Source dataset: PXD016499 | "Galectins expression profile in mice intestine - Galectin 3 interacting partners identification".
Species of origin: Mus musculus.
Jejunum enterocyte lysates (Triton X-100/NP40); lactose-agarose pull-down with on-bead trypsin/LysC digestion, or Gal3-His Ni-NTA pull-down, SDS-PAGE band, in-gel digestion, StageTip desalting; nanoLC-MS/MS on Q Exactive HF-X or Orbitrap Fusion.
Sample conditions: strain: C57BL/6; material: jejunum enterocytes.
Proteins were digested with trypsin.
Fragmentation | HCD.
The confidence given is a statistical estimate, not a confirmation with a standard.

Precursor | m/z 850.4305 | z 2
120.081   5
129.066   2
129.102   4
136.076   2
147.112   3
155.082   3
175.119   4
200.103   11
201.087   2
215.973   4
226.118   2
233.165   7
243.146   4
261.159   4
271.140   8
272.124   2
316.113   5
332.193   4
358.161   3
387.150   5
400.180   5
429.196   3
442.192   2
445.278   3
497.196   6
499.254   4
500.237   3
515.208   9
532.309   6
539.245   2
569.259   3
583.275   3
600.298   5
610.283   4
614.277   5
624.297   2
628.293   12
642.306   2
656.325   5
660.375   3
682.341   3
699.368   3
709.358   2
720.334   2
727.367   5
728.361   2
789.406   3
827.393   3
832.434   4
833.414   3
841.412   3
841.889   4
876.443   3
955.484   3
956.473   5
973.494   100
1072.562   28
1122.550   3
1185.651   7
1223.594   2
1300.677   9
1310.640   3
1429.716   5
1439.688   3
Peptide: GAAAEDIVPSEQSLGQK
Probability: 99%
PTMs: none
Chemical formula: C71H118N20O28
Intensity explained: 76%
Measured neutral mass: 1698.846 Da
Ions assigned:
mz,ion
147.112,y1
332.193,y3
445.278,y4
532.309,y5
660.375,y6
789.406,y7
876.443,y8
973.494,y9
1072.562,y10
1185.651,y11
1300.677,y12
1429.716,y13
129.066,b2
200.103,b3
271.140,b4
400.180,b5
515.208,b6
628.293,b7
727.367,b8
129.102,y1-H2O
955.484,y9-H2O
956.473,y9-NH3
497.196,b6-H2O
610.283,b7-H2O
709.358,b8-H2O
243.146,a4
600.298,a7
699.368,a8
841.412,prec-H2O^2
201.087,internal AE
272.124,internal AAE
316.113,internal AED
358.161,internal EDI
387.150,internal AAED
429.196,internal AEDI
442.192,internal PSEQ
642.306,internal PSEQSL